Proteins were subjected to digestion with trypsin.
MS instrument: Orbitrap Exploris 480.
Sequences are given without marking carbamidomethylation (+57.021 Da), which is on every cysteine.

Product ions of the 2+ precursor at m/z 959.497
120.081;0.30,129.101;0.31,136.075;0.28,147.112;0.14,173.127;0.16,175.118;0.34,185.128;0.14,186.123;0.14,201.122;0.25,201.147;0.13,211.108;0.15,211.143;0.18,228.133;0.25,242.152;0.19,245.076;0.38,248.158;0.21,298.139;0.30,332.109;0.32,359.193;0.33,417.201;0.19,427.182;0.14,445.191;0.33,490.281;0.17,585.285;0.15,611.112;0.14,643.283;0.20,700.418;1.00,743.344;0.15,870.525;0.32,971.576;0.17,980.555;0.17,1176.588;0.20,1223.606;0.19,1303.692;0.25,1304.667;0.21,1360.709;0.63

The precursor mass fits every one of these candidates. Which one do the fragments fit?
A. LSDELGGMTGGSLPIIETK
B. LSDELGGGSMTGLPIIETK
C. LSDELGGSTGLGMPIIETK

It's B: LSDELGGGSMTGLPIIETK. Per candidate, the matched b and y ions number 8 for A, 10 for B and 8 for C.

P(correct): 0.99
Interpreted peaks: 147.11 [y1+]; 248.16 [y2+]; 490.28 [y4+]; 700.42 [y6+]; 870.53 [y8+]; 971.58 [y9+]; 1303.69 [y13+]; 1360.71 [y14+]; 201.12 [b2+]; 445.19 [b4+]; 129.10 [y1-H2O+]; 359.19 [y3-H2O+]; 298.14 [b3-H2O+]; 427.18 [b4-H2O+]; 173.13 [a2+]; 211.14 [internal LP]; 228.13 [internal LGG]; 245.08 [internal DE]; 332.11 [internal SDE]